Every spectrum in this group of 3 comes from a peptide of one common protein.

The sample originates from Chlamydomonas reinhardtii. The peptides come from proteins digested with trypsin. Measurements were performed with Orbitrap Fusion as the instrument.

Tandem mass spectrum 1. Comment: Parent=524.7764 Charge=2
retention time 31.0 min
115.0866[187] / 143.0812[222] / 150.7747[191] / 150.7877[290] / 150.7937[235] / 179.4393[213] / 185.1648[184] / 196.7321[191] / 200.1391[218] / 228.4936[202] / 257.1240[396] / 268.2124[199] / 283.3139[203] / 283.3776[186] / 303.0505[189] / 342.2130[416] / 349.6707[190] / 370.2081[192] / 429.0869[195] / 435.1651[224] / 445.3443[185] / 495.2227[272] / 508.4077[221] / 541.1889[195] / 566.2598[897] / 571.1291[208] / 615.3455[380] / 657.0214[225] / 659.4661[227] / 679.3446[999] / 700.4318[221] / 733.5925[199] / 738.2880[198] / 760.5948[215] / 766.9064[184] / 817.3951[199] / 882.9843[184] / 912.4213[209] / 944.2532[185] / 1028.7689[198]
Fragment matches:
y4	495.22
y5 +A	566.26
y6 +I	679.34
b2 +AA	143.08
b3 +N	257.12
b4 +I	370.21
y6-CH4SO	615.35
a2	115.09
a4	342.21
Plausible peptides: {"AANIIANM(ox)SK": "near certain, 99%"}

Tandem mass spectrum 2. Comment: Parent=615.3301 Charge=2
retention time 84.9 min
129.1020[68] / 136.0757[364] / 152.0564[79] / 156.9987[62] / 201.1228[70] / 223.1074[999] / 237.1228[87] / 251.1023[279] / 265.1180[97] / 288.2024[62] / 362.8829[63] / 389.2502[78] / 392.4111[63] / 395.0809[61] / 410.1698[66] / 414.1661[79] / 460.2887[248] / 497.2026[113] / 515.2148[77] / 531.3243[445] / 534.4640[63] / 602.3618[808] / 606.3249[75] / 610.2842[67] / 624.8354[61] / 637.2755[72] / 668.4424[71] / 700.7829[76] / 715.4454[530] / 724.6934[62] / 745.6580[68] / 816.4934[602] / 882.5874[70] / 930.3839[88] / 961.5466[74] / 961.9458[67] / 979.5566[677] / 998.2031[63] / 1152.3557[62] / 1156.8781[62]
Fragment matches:
y2 +LR	288.20
y3 +T	389.25
y4 +A	460.29
y5 +A	531.32
y6 +A	602.36
y7 +L	715.45
y8 +T	816.49
y9 +Y	979.56
b2 +SY	251.10
b3 +Y	414.17
b4 +T	515.21
y9-H2O	961.55
b4-H2O	497.20
b5-H2O	610.28
a2	223.11
precursor-H2O++	606.32
int YT-CO	237.12
int YT	265.12
imm(Y)	136.08
Plausible peptides: {"SYYTLAAATLR": "near certain, 99%"}

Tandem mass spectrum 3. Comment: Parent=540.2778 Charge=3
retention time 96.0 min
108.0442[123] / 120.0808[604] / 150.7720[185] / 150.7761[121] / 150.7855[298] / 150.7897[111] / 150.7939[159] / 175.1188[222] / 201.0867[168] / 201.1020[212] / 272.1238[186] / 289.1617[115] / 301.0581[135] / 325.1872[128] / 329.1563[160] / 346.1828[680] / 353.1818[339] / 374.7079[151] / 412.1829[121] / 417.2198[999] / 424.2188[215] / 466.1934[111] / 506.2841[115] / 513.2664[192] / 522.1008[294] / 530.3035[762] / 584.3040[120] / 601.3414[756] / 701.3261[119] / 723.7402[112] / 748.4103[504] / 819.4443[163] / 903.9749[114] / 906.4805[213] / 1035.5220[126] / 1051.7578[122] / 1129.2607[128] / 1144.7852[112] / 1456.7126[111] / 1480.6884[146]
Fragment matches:
y1 +R	175.12
y2 +N	289.16
y3 +G	346.18
y4 +A	417.22
y5 +L	530.30
y6 +A	601.34
y7 +F	748.41
y7++	374.71
y8 +A	819.44
y9 +S	906.48
y10 +E	1035.52
b2 +EA	201.09
b3 +A	272.12
b6 +VAA	513.27
b7 +A	584.30
y3-NH3	329.16
b4-H2O	353.18
b5-H2O	424.22
imm(F)	120.08
Plausible peptides: {"EAAVAAAESAFALAGNR": "near certain, 99%"}

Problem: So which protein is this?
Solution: Elongation factor EF-3 (CHLRE_14g615950v5, A0A2K3CXL2).

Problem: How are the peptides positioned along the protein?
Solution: EAAVAAAESAFALAGNR (267-283), AANIIANMSK (344-353), SYYTLAAATLR (733-743).

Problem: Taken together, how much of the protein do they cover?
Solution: Coverage by residue: 38 of 1073 (4%).